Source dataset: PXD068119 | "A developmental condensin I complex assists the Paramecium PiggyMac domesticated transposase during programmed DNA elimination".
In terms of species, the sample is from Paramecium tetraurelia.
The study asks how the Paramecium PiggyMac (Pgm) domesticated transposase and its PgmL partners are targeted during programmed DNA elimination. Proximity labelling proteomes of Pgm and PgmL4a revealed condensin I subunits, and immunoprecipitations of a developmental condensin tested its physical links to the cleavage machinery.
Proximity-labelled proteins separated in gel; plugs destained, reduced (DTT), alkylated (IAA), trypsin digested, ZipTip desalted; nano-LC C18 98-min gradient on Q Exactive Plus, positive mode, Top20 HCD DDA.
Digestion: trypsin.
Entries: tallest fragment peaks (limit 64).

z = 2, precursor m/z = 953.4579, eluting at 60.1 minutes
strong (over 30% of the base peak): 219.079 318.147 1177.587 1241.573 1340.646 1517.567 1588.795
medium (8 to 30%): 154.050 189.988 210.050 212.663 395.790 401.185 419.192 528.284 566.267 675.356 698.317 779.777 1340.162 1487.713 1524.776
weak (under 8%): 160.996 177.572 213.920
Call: M[Oxidation]AVTFVGNSTAIQEM[Oxidation]FK - 0.90
Elemental formula: C83H132N20O27S2
Monoisotopic mass: 1904.9012 Da
Mass error: +0.0 ppm
Intensity explained: 61%
Cleavages seen: 6 of 16
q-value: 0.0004
Observed mass: 1904.901 Da
Peak assignments:
* 698.317 = y5
* 1241.573 = y11
* 1340.646 = y12 +V
* 1487.713 = y13 +F
* 219.079 = b2 +M[Oxidation]A
* 318.147 = b3 +V
* 419.192 = b4 +T
* 566.267 = b5 +F
* 1177.587 = y11-CH4SO
* 401.185 = b4-H2O